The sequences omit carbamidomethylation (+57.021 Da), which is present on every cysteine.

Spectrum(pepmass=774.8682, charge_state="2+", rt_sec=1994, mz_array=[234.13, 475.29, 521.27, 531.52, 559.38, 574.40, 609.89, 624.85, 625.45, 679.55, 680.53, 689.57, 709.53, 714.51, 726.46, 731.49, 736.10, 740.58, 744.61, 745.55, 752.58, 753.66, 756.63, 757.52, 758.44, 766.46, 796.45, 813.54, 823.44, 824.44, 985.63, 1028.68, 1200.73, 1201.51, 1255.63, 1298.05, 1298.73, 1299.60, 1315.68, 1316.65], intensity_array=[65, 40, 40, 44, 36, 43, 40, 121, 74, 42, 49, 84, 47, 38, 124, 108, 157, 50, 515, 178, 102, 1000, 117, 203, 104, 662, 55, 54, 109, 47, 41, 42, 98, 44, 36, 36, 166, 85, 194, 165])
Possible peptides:
  (+43.01)-QEGRLVSGGTGDDSK (probable)
Chemical formula: C60H101N21O27 | Theoretical neutral mass: 1547.7176 Da | Precursor mass error: +2.8 ppm | Bond coverage: 7 of 14 | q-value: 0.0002 | Protein's organism: Bacillus subtilis
Fragment annotation: y2 = 234.13, y5 = 521.27, y13^2 = 624.85, y14-H2O^2 = 680.53, y14^2 = 689.57, b6-NH3 = 709.53, b6 = 726.46, b7-NH3 = 796.45, b7 = 813.54, y9 = 823.44, y9 isotope = 824.44, b10 = 1028.68, b12 = 1200.73, b13-NH3 = 1298.73, b13-NH3 isotope = 1299.60, b13 = 1315.68, b13 isotope = 1316.65

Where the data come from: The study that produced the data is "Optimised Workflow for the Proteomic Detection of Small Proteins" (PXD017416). The origin of the sample is Bacillus subtilis subsp. subtilis str. 168. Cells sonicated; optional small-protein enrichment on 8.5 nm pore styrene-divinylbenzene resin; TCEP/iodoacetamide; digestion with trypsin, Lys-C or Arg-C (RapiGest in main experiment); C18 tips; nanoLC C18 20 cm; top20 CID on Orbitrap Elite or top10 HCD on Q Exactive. Recorded for this sample: strain: 168 trp+; material: cells; extract: Lys-C digest; method: LTQ Orbitrap Elite, CID. Protein cleavage by trypsin. Peptide fragmentation: CID. Fragment tolerance: 0.5 m/z.